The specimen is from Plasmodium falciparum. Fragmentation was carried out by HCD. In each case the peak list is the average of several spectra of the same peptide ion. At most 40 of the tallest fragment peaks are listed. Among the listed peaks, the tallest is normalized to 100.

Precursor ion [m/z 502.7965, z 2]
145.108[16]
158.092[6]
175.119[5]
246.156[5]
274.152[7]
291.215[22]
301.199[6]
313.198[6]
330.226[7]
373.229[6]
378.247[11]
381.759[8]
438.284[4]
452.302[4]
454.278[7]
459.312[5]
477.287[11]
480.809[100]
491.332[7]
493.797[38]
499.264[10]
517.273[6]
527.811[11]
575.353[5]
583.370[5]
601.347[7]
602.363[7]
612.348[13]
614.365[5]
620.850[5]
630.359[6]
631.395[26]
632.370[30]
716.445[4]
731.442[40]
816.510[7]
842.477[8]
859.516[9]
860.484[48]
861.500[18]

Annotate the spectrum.
145.108 is intact tag, 158.092 is y1-NH3, 175.119 is y1, 246.156 is a1, 274.152 is b1, 493.797 is precursor-H2O^2, 499.264 is b4-H2O, 517.273 is b4, 575.353 is y5, 602.363 is a5, 612.348 is b5-H2O, 614.365 is y6-H2O, 630.359 is b5, 632.370 is y6, 731.442 is y7

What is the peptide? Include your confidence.
[iTRAQ4plex]-EVGSLLSR
Posterior probability: 99%

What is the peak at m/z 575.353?
You are looking at y5 at m/z 575.353, which corresponds to the last 5 residues (SLLSR), charge 1+.

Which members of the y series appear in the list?
y1, y5, y6 and y7.